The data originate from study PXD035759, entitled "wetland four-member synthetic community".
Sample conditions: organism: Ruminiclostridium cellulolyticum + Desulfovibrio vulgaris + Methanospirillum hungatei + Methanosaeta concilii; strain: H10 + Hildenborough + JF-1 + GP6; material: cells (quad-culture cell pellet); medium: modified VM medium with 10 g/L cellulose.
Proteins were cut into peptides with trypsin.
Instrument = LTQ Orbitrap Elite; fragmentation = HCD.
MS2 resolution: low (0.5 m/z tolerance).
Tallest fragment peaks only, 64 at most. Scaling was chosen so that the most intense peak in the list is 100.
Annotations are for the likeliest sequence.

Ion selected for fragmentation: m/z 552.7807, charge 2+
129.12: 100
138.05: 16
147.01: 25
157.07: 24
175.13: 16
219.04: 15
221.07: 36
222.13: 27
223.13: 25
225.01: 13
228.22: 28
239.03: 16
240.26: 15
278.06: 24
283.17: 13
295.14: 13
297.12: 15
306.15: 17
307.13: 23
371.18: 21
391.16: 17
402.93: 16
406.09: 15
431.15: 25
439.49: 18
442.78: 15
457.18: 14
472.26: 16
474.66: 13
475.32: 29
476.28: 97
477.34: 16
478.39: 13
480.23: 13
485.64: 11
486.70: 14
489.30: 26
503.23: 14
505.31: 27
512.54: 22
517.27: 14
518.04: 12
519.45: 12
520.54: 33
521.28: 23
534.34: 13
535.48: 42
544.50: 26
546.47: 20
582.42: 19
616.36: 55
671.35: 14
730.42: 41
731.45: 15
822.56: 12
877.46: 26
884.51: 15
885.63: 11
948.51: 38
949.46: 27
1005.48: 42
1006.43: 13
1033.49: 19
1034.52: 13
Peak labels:
mz,ion
147.01,y1 +K
278.06,y2 +M
391.16,y3 +L
519.45,y4 +Q
616.36,y5 +P
730.42,y6 +N
877.46,y7 +M(+15.99)
439.49,y7++
948.51,y8 +A
157.07,b2 +GV
228.22,b3 +A
489.30,b5 +M(+15.99)N
472.26,b5-NH3
129.12,a2
731.45,y6 iso1
949.46,y8 iso1
Top candidate: GVAM(+15.99)NPQLMK
Confidence: 0.99
Modified residues: oxidation on M4; Elemental formula: C46H81N13O14S2; Error: +0.1 ppm; Explained intensity: 34%; Backbone bonds with an ion: 8 of 9; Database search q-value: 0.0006; Species: Ruminiclostridium cellulolyticum; Measured neutral mass: 1103.547 Da; Order not fixed by the main ion series: G1-V2